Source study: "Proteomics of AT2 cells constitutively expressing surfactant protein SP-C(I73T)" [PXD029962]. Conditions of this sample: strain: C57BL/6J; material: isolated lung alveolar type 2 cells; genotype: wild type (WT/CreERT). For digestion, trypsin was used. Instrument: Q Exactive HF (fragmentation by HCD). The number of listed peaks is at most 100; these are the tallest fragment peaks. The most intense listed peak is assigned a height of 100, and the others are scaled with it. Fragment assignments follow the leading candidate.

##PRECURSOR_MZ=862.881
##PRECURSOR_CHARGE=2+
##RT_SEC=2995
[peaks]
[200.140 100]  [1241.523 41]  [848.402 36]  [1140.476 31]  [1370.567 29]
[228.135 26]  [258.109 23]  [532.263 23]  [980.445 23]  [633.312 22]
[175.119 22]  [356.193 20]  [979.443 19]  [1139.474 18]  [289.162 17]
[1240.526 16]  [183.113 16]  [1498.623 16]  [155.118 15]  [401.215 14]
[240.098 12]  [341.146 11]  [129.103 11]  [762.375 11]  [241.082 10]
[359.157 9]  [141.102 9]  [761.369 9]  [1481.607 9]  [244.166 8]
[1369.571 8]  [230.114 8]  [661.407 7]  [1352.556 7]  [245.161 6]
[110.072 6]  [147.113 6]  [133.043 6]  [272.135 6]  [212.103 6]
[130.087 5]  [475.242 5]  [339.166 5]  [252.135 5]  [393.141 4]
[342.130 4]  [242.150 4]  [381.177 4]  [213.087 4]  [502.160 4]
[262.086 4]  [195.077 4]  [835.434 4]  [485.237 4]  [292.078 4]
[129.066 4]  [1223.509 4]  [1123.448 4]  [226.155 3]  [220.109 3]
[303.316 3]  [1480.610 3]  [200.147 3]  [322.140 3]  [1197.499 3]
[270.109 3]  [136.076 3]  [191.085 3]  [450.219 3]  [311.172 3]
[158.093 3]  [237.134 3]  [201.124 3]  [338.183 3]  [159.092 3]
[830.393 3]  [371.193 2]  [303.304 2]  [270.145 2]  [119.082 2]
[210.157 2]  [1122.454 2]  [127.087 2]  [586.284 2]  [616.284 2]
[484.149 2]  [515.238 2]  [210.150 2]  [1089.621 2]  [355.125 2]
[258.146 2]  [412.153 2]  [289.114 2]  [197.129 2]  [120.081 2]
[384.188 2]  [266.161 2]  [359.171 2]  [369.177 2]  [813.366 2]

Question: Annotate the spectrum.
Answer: [(175.119, "y(1)"), (289.162, "y(2)"), (475.242, "y(3)"), (532.263, "y(4)"), (633.312, "y(5)"), (761.369, "y(6)"), (848.402, "y(7)"), (979.443, "y(8)"), (1139.474, "y(9)"), (1240.526, "y(10)"), (1369.571, "y(11)"), (228.135, "b(2)"), (356.193, "b(3)"), (485.237, "b(4)"), (586.284, "b(5)"), (158.093, "y(1)-NH3"), (272.135, "y(2)-NH3"), (515.238, "y(4)-NH3"), (616.284, "y(5)-NH3"), (830.393, "y(7)-H2O"), (1122.454, "y(9)-NH3"), (1480.610, "y(12)-NH3"), (338.183, "b(3)-H2O"), (339.166, "b(3)-NH3"), (200.140, "a(2)"), (212.103, "QT-H2O internal"), (230.114, "QT internal"), (240.098, "QE-H2O internal"), (242.150, "IQ internal"), (258.109, "QE internal"), (262.086, "TC(+57.02) internal"), (292.078, "C(+57.02)M internal"), (341.146, "QET-H2O internal"), (359.157, "QET internal"), (371.193, "IQE internal"), (133.043, "immonium C(cam)"), (159.092, "immonium W")]

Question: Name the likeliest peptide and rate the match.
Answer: NIQETC(+57.02)MSQTGWNR, 0.99

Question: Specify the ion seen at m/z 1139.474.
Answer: mz=1139.474; ion=y(9); description=the last 9 residues (CMSQTGWNR), charge 1+